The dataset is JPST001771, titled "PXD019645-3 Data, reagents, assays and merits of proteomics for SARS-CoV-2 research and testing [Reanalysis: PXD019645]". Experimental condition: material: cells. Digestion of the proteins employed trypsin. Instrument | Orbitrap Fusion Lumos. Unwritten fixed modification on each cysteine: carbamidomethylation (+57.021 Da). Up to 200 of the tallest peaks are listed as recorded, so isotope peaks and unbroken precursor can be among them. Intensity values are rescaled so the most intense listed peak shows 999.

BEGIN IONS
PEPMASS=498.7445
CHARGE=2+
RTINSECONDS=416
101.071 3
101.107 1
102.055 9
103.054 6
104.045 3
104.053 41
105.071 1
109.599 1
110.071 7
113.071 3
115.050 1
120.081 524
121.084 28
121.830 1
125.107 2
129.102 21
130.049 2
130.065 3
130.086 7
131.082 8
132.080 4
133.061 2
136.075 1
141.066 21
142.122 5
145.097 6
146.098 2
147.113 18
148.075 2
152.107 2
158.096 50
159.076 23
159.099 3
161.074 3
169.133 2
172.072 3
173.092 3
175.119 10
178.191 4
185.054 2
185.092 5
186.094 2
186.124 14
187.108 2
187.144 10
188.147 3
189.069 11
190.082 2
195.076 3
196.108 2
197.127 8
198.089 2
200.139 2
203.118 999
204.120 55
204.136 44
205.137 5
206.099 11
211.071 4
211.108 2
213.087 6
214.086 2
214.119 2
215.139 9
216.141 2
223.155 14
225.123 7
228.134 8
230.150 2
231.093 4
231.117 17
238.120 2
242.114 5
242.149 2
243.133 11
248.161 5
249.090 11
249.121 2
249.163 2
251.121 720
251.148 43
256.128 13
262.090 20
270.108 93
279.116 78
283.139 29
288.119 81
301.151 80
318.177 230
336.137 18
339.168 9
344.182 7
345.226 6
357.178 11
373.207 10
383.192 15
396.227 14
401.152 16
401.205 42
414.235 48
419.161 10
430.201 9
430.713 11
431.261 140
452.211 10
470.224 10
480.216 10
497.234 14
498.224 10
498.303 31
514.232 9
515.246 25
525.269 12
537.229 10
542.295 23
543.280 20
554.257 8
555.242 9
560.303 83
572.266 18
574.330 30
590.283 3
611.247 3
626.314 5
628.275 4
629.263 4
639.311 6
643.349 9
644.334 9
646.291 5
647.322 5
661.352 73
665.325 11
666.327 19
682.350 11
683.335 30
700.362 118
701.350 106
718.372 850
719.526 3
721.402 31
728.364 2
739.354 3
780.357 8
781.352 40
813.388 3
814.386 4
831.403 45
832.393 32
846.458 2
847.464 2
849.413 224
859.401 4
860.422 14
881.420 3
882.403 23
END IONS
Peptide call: FMGTELNGK (99%)
PTMs: none; Monoisotopic mass: 995.4746 Da; Share of listed intensity explained: 67%; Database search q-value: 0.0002; Stretches of unproven order: none
Peak labels:
- 718.372: y(7)
- 251.121: a(2)
- 120.081: Imm-F
- 318.177: y(3)
- 849.413: y(8)
- 431.261: y(4)
- 700.362: y(7)-H2O
- 701.350: y(7)-NH3
- 270.108: internal-GTE-H2O
- 560.303: y(5)
- 288.119: internal-GTE
- 301.151: y(3)-NH3
- 279.116: b(2)
- 661.352: y(6)
- 414.235: y(4)-NH3
- 831.403: y(8)-H2O
- 204.136: y(2)
- 401.205: internal-GTEL
- 104.053: Imm-M
- 832.393: y(8)-NH3
- 121.084: Imm-F isotope
- 542.295: y(5)-H2O
- 159.076: internal-GT
- 141.066: internal-GT-H2O
- 129.102: y(1)-H2O
- 543.280: y(5)-NH3
- 336.137: b(3)
- 147.113: y(1)
- 186.124: y(2)-H2O
- 189.069: internal-MG
- 357.178: internal-ELN
- 243.133: internal-EL
- 419.161: internal-MGTE
- 339.168: internal-ELN-H2O
- 215.139: internal-EL-CO
- 102.055: Imm-E
- 131.082: internal-GT-CO
- 228.134: internal-LN
- 130.086: y(1)-NH3
- 225.123: internal-EL-H2O
- 344.182: internal-TEL
- 205.137: y(2) isotope
- 161.074: internal-MG-CO
- 172.072: internal-NG
- 187.108: y(2)-NH3
- 200.139: internal-LN-CO
- 216.141: internal-EL-CO isotope
- 101.107: Imm-K